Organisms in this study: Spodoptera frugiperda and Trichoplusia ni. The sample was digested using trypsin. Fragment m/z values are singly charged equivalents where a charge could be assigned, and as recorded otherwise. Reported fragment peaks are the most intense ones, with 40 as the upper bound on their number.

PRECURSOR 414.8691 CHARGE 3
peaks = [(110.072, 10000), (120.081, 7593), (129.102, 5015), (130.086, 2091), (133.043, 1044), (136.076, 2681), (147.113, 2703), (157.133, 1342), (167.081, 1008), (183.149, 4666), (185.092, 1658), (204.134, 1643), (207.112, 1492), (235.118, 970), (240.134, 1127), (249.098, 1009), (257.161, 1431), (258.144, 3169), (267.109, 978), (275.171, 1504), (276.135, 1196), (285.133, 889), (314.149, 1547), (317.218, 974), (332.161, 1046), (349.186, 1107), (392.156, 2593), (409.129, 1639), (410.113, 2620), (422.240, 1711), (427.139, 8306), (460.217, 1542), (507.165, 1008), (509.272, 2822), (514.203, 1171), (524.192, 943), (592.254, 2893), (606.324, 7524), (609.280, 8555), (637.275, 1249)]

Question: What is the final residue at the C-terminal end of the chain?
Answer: Lysine, written K.

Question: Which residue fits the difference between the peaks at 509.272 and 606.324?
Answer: The observed gap, 97.052, agrees with the residue mass of proline (P), 97.053.

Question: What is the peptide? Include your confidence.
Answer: C(cam)EHPLPSFQK (confidence 99%)

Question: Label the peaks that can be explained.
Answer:
| m/z | ion |
|---|---|
| 110.07 | immonium H |
| 120.08 | immonium F |
| 129.10 | y1-H2O |
| 130.09 | y1-NH3 |
| 133.04 | a1 |
| 147.11 | y1 |
| 167.08 | internal PS-H2O |
| 185.09 | internal PS |
| 235.12 | internal HP |
| 249.10 | internal EH-H2O |
| 257.16 | y2-H2O |
| 258.14 | y2-NH3 |
| 267.11 | internal EH |
| 275.17 | y2 |
| 276.14 | internal FQ |
| 314.15 | internal PSF-H2O |
| 332.16 | internal PSF |
| 409.13 | b3-H2O |
| 422.24 | y3 |
| 427.14 | b3 |
| 460.22 | internal PSFQ |
| 509.27 | y4 |
| 524.19 | b4 |
| 606.32 | y5 |
| 609.28 | a5 |
| 637.28 | b5 |